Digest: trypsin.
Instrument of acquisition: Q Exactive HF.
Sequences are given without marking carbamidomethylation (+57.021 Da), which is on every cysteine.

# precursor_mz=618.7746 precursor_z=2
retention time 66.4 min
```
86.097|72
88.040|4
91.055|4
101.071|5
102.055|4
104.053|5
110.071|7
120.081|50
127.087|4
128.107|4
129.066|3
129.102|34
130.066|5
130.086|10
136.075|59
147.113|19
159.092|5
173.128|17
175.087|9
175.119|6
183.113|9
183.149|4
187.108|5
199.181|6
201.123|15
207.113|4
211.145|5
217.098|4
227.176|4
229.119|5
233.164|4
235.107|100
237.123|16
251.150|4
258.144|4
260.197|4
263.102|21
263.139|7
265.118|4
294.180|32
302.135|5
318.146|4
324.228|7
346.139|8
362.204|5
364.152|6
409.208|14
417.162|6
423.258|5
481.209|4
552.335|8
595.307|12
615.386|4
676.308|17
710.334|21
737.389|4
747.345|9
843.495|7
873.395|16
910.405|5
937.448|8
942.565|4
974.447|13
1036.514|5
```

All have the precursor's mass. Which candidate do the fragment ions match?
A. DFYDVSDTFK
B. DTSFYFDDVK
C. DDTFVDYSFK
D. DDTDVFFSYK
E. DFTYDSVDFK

Candidate E: DFTYDSVDFK. Looking at matched b and y ions, we get 4 for A, 1 for B, 2 for C, 1 for D and 9 for E.

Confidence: 0.99
Matched peaks:
ion	m/z
a1	88.04
immonium F	120.08
y1-H2O	129.10
y1-NH3	130.09
immonium Y	136.08
y1	147.11
int(SV)	187.11
a2	235.11
int(TY-CO)	237.12
b2	263.10
int(TY)	265.12
y2	294.18
int(DSV)	302.14
b3-H2O	346.14
b3	364.15
y3	409.21
int(DSVD)	417.16
y5	595.31
y6	710.33
y7	873.40
y8	974.45